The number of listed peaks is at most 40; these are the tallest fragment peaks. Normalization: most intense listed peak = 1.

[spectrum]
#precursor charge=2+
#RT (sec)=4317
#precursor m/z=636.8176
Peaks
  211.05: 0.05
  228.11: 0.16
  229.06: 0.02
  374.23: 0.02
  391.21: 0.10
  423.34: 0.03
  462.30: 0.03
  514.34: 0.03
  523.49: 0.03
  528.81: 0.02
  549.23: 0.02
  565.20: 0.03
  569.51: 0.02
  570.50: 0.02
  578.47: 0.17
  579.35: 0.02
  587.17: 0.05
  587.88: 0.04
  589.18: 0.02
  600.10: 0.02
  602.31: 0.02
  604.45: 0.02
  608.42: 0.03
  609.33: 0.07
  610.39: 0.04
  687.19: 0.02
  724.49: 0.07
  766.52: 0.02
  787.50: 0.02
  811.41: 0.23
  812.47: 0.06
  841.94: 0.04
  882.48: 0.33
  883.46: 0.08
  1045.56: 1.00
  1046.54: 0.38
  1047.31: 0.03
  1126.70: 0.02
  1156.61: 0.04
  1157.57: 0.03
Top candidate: VQYASDWYLK, 99%
Calculated mass: 1271.6186 Da; Error: +1.6 ppm; Share of listed intensity explained: 85%; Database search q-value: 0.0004; Taxon: Mesomycoplasma hyopneumoniae; Neutral mass: 1271.621 Da; Cleavage: one end was not made by the enzyme; Residues the ladder does not order: V1-Q2, Y8-L9
Explained peaks:
- 1045.56: y8
- 1046.54: y8 isotope
- 882.48: y7
- 811.41: y6
- 578.47: y9-H2O++
- 228.11: b2
- 391.21: b3
- 883.46: y7 isotope
- 724.49: y5
- 609.33: y4
- 812.47: y6 isotope
- 211.05: b2-NH3
- 1156.61: y9-NH3
- 514.34: y8-H2O++
- 1157.57: y9-NH3 isotope
- 423.34: y3
- 462.30: b4
- 523.49: y8++
- 1126.70: b9
- 549.23: b5
- 374.23: b3-NH3

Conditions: The study's record names Mesomycoplasma hyopneumoniae 232 and Mycoplasma feriruminatoris. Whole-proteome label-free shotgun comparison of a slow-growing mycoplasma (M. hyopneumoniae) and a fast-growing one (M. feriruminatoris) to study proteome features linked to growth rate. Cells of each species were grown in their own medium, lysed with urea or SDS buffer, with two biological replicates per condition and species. Digestion protease: trypsin. Tandem mass spectra were obtained on LTQ Orbitrap Velos by means of CID fragmentation. Fragment tolerance: 0.5 m/z.